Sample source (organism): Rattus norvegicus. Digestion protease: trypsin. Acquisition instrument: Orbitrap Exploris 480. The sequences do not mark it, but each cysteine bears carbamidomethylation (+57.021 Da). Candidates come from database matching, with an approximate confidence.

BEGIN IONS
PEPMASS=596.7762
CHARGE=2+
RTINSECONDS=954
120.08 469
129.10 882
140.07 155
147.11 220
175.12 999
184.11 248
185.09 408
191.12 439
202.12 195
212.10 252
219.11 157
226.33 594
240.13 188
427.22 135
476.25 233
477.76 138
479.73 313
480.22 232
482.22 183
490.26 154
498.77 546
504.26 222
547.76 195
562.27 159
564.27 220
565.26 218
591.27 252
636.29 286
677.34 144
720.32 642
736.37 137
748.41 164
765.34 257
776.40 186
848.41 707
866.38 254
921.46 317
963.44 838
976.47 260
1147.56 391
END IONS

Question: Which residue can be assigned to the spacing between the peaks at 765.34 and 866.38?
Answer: Taking the difference yields 101.04, in agreement with threonine (T), residue mass 101.05.

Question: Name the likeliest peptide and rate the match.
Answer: QTPTEASSSER
Confidence in the match: very high

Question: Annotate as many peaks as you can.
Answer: 175.12 [y1]; 202.12 [a2]; 212.10 [b2-H2O]; 482.22 [y9²⁺]; 565.26 [y5]; 636.29 [y6]; 765.34 [y7]; 866.38 [y8]; 963.44 [y9]

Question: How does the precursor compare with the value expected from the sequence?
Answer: m/z calculated: 596.7757. Resulting error: +0.9 ppm.

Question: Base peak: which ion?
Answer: The ion observed at m/z 175.12 is y1. It represents the last residue (R), charge 1+.